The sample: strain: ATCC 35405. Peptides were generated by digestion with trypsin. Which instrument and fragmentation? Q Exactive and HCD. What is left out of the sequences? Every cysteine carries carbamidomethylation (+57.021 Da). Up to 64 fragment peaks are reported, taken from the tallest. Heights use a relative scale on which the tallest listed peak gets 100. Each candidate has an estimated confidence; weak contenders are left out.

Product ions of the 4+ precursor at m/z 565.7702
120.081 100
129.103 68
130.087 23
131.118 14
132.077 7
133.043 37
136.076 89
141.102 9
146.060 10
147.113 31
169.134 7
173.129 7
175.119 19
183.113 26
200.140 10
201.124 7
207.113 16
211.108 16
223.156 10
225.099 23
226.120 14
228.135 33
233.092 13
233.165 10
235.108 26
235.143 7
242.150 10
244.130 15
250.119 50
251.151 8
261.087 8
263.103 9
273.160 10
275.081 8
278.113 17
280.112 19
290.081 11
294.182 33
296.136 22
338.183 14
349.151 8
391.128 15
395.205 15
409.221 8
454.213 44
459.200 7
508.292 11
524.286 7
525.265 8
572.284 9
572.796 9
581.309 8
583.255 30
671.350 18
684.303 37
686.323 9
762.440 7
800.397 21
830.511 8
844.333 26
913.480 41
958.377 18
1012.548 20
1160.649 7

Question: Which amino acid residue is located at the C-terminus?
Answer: Lysine, written K.

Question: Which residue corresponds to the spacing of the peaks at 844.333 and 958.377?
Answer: The two peaks differ by 114.044; this matches asparagine (N), residue mass 114.043.

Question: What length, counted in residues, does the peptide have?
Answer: It has 18 residues.

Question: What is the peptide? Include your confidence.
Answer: INYASHIKDFLNCTECFK
Posterior probability: 99%

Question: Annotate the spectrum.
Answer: imm F = 120.081, y1-H2O = 129.103, y1-NH3 = 130.087, imm C(cam) = 133.043, imm Y = 136.076, y1 = 147.113, a2 = 200.140, b2-NH3 = 211.108, b2 = 228.135, y2 = 294.182, ASH internal = 296.136, SHI internal = 338.183, NYA internal = 349.151, CTE internal = 391.128, ASHI internal = 409.221, y3 = 454.213, YASH internal = 459.200, y4 = 583.255, y5 = 684.303, b6 = 686.323, y6 = 844.333, y7 = 958.377

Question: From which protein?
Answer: Transcriptional regulator, LysR family (TDE_0400, Q73QP3), residues 279 to 296.

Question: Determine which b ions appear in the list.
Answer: b2 and b6.